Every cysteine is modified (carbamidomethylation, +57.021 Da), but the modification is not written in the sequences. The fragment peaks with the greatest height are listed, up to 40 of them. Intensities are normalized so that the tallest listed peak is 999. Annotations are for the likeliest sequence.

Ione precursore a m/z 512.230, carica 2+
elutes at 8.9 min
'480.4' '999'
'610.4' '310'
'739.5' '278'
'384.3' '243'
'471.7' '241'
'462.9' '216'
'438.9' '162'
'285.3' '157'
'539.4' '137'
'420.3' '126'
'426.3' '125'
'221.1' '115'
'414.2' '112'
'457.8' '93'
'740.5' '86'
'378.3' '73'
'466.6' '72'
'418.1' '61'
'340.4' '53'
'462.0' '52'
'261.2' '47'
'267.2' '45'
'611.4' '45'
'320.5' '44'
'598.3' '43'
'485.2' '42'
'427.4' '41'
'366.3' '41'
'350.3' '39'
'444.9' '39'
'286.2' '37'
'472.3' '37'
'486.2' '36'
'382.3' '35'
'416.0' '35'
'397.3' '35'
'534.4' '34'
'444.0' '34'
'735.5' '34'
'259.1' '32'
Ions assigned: y3 = 426.3; y4 = 539.4; y5 = 610.4; y6 = 739.5; y7++ = 438.9; b2 = 285.3; b3 = 414.2; b4 = 485.2; b5 = 598.3; b6 = 735.5; b2-H2O = 267.2; y3 M+1 = 427.4; y5 M+1 = 611.4; y6 M+1 = 740.5
Putative IDs: {"M(ox)HEALHNR": "99%"}
Mods: oxidation on M1
Matched intensity: 36%
Bond coverage: 6 of 7
Species: Homo sapiens
Neutral mass: 1022.445 Da
Specificity: one end was not made by the enzyme

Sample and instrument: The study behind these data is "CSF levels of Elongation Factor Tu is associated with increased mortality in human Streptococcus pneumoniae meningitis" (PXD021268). Sample: Homo sapiens. Conditions of this sample: material: cerebrospinal fluid; clinical group: pneumococcal meningitis; time: hospital admission, before antibiotics. Peptides were produced with trypsin as the protease. Mass spectrometer LTQ Orbitrap, fragmentation CID. Fragment m/z values are accurate only to about 0.5.